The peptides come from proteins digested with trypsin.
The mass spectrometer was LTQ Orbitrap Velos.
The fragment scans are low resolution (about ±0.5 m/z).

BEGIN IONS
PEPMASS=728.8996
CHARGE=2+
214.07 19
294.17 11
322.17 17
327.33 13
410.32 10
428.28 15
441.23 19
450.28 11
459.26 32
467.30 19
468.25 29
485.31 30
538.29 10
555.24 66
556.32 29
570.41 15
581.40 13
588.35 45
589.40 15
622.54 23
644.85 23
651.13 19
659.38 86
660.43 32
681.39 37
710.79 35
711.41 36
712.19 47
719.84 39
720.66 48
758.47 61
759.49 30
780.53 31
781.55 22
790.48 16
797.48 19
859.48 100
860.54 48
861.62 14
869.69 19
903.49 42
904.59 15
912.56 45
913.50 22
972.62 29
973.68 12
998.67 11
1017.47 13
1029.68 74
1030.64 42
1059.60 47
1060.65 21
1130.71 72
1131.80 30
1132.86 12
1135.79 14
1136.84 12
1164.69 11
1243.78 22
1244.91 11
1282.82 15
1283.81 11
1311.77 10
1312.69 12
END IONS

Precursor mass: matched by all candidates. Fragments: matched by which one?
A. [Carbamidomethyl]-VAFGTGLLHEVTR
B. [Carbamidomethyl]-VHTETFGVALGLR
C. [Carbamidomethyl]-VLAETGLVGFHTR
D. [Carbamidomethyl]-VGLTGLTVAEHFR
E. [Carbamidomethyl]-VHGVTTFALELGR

Answer: D ([Carbamidomethyl]-VGLTGLTVAEHFR). Matches (b and y ions) = 2 for A, 5 for B, 2 for C, 20 for D and 5 for E.

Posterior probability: 0.85
Peaks accounted for: 214.07 b2, 322.17 y2, 327.33 b3, 410.32 b4-H2O, 428.28 b4, 441.23 y3-H2O, 459.26 y3, 467.30 b5-H2O, 485.31 b5, 570.41 a6 or y4-H2O, 588.35 y4, 589.40 y4 isotope, 622.54 y11 2+, 651.13 y12 2+, 659.38 y5, 660.43 y5 isotope, 719.84 prec-H2O 2+, 758.47 y6, 759.49 y6 isotope, 780.53 b8-H2O, 859.48 y7, 860.54 y7 isotope, 869.69 b9, 972.62 y8, 973.68 y8 isotope, 998.67 b10, 1029.68 y9, 1030.64 y9 isotope, 1130.71 y10, 1131.80 y10 isotope, 1135.79 b11, 1136.84 b11 isotope, 1243.78 y11, 1244.91 y11 isotope, 1282.82 b12, 1283.81 b12 isotope